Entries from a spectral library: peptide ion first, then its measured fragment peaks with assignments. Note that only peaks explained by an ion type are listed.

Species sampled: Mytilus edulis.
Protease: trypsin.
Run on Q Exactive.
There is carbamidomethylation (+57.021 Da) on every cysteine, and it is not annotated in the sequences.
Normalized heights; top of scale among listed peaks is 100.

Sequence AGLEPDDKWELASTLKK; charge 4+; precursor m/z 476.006
147.112	34	y1
159.091	52	imm(W)
242.149	33	b3
257.196	8	y2-H2O
275.207	51	y2
300.156	6	int(GLE)
328.113	28	int(PDD)
343.197	10	a4
371.191	9	b4
373.208	6	int(LAST)
388.290	12	y3
456.207	44	int(PDDK)
489.335	38	y4
545.234	6	int(DDKW)
559.252	8	int(DKWE)
576.370	100	y5
602.360	8	y10++
602.859	11	y10++ iso1
642.287	25	int(PDDKW)
647.407	90	y6
659.869	9	y11++
660.369	11	y11++ iso1
717.381	10	y12++
760.492	65	y7
765.906	58	y13++
771.331	26	int(PDDKWE)
821.919	9	y14-NH3++
871.524	11	y8-H2O
889.529	48	y8
1057.599	10	y9-H2O
1075.608	52	y9
Confidence: confident, 99%

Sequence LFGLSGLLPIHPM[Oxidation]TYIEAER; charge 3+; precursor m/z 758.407
171.113	3	int(GL)
175.118	14	y1
177.102	3	int(FG-CO)
183.149	7	int(LP-CO)
201.123	14	int(LS)
205.096	6	int(FG)
211.144	10	int(LP)
215.138	3	int(IE-CO)
233.164	64	a2
240.134	5	int(GLS-H2O)
243.133	4	int(IE)
251.149	6	int(IH)
258.144	27	int(GLS)
261.159	48	b2
284.195	3	int(GLL)
315.165	4	int(GLSG)
318.180	71	b3
348.203	21	int(PIH)
375.197	11	y3
563.267	14	y9++
600.289	5	y5-NH3
617.329	4	y5
622.792	5	y10-H2O++
631.790	21	y10++
704.864	11	y12-CH4SO++
736.861	47	y12++
780.394	6	y6
793.403	19	y13++
846.461	6	y15-CH4SO++
878.454	6	y15++
881.443	16	y7
889.974	17	y16-CH4SO++
921.976	28	y16++
1007.025	14	y18++
1061.522	100	y9-CH4SO
1125.521	59	y9
1198.578	20	y10-CH4SO
1262.583	13	y10
1408.716	50	y12-CH4SO
1472.719	22	y12
1473.711	25	y12 iso1
Confidence: confident, 99%